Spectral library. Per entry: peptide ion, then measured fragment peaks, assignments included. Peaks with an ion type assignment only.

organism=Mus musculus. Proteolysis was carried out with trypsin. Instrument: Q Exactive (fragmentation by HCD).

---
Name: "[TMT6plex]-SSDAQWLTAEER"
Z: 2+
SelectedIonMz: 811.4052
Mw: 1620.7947
masses: [102.055, 112.087, 158.092, 159.076, 159.092, 173.092, 175.119, 187.072, 200.103, 201.087, 230.170, 241.082, 259.093, 286.151, 287.135, 289.208, 304.162, 317.202, 376.239, 383.208, 401.218, 404.234, 504.240, 519.261, 590.298, 605.290, 690.362, 718.358, 802.898, 876.441, 904.439, 1017.521, 1100.557, 1103.550, 1305.599]
heights: [11, 8, 21, 5, 42, 9, 80, 9, 5, 5, 86, 11, 7, 5, 13, 16, 57, 21, 6, 6, 5, 12, 7, 100, 22, 12, 8, 85, 5, 12, 40, 13, 6, 40, 8]
label: ["immonium E", "immonium R-NH3", "y1-NH3", "internal-DA-CO", "immonium W", "internal-TA", "y1", "internal-DA", "internal-AQ", "internal-AE", "tag ion", "internal-EE-H2O", "internal-EE", "y2-H2O", "y2-NH3", "a1", "y2", "b1", "a2", "internal-WLT-H2O", "internal-WLT", "b2", "y4", "b3", "b4", "y5", "a5", "b5", "p-NH3 2+", "a6", "b6", "b7", "b8-H2O", "y9", "y11"]
Probability: 99%

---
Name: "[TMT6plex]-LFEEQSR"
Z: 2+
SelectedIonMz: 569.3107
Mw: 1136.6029
masses: [101.072, 102.056, 112.087, 120.081, 157.108, 158.093, 175.119, 230.170, 240.098, 245.125, 258.109, 262.152, 277.119, 315.260, 343.255, 372.199, 373.182, 390.210, 406.161, 462.328, 490.323, 501.244, 519.253, 560.303, 591.372, 619.365, 648.293, 720.412, 748.408, 795.365, 848.469, 876.467]
heights: [7, 12, 13, 10, 3, 27, 47, 100, 5, 12, 3, 6, 8, 21, 36, 4, 3, 20, 4, 5, 23, 3, 21, 4, 8, 33, 4, 7, 24, 14, 3, 10]
label: ["immonium Q", "immonium E", "immonium R-NH3", "immonium F", "y1-H2O", "y1-NH3", "y1", "tag ion", "internal-EQ-H2O", "y2-NH3", "internal-EQ", "y2", "internal-FE", "a1", "b1", "y3-H2O", "y3-NH3", "y3", "internal-FEE", "a2", "b2", "y4-H2O", "y4", "p-H2O 2+", "a3", "b3", "y5", "a4", "b4", "y6", "a5", "b5"]
Probability: 99%

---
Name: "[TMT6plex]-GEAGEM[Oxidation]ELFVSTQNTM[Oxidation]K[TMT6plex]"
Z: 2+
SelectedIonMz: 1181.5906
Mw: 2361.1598
masses: [120.081, 230.171, 259.197, 287.192, 376.276, 388.239, 416.235, 459.278, 459.314, 487.272, 544.293, 560.361, 645.341, 673.336, 674.403, 738.401, 756.374, 802.462, 885.416, 903.510, 949.415, 990.543, 998.498, 1089.614, 1145.568, 1149.586, 1150.090, 1209.568, 1210.569, 1236.680, 1244.636, 1349.765]
heights: [5, 100, 8, 21, 39, 42, 59, 11, 32, 24, 19, 19, 27, 48, 13, 3, 14, 9, 40, 11, 8, 26, 25, 12, 15, 6, 10, 2, 2, 5, 9, 6]
label: ["immonium F", "tag ion", "a1", "b1", "y1", "a2", "b2", "a3", "y2-CH4SO", "b3", "b4", "y3-CH4SO", "a5", "b5", "y4-CH4SO", "y4", "b6-CH4SO", "y5-CH4SO", "b7-CH4SO", "y6-CH4SO", "b7", "y7-CH4SO", "b8-CH4SO", "y8-CH4SO", "b9-CH4SO", "p-CH4SO 2+", "p-CH4SO 2+ 13C", "b9", "b9 13C", "y9-CH4SO", "b10-CH4SO", "y10-CH4SO"]
Probability: 99%